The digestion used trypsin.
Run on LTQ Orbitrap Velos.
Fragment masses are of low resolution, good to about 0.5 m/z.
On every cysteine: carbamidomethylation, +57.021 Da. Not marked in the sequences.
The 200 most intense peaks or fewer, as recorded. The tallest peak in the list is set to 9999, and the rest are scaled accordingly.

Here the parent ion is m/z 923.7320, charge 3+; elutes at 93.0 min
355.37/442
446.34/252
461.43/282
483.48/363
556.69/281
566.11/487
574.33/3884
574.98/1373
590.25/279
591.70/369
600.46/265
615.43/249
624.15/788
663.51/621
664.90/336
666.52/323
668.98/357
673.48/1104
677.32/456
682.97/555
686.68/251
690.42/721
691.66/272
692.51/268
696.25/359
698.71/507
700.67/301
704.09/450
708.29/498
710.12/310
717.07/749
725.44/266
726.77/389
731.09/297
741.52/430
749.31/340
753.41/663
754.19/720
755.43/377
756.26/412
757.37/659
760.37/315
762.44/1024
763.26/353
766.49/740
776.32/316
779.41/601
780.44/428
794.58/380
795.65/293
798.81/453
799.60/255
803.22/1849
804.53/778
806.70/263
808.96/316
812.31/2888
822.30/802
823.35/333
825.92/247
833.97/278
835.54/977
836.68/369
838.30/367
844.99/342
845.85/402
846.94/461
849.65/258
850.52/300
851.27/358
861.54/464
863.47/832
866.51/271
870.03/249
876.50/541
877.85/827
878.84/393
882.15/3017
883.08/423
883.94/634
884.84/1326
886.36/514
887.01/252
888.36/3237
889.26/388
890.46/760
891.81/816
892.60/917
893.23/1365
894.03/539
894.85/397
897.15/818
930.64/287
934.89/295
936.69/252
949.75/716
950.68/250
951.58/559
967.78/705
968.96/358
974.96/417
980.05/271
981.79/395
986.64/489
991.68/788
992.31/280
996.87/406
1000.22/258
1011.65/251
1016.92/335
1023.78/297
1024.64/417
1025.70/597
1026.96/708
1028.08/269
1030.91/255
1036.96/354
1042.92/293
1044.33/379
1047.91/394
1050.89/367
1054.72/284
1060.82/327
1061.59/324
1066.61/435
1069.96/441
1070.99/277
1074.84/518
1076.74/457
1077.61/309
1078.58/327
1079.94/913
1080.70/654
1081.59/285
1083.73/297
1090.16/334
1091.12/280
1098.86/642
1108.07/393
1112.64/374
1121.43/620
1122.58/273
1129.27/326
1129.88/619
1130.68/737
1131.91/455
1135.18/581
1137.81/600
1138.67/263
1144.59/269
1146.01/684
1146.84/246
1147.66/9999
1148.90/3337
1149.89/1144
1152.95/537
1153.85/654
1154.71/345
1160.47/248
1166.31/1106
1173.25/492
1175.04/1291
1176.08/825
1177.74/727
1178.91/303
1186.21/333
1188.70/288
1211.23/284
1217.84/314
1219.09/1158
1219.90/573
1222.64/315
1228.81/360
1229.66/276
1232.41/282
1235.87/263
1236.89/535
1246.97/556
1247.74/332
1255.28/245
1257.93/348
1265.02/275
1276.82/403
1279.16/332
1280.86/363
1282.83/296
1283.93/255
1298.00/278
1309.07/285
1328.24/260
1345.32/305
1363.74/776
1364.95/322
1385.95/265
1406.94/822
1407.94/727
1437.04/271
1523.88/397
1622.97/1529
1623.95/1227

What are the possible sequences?
KSDCGEWQWSVCVPTNGDCGLGTR 99%

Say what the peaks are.
663.51 -> y6+, 835.54 -> y8+, 1147.66 -> y11+, 574.33 -> y11++, 1406.94 -> y13+, 863.47 -> b7+, 1363.74 -> b11+, 762.44 -> b12++, 812.31 -> b13++, 1219.09 -> b21++, 673.48 -> b11-H2O++, 803.22 -> b13-H2O++, 836.68 -> y8+ 13C, 1407.94 -> y13+ 13C

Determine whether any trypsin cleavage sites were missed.
It contains 1, located after K1.

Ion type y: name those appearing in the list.
y6, y8, y11 and y13.

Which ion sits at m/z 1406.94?
The ion observed at m/z 1406.94 is y13+. It represents the last 13 residues (CVPTNGDCGLGTR), charge 1+.

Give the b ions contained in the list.
b7, b11, b12, b13 and b21.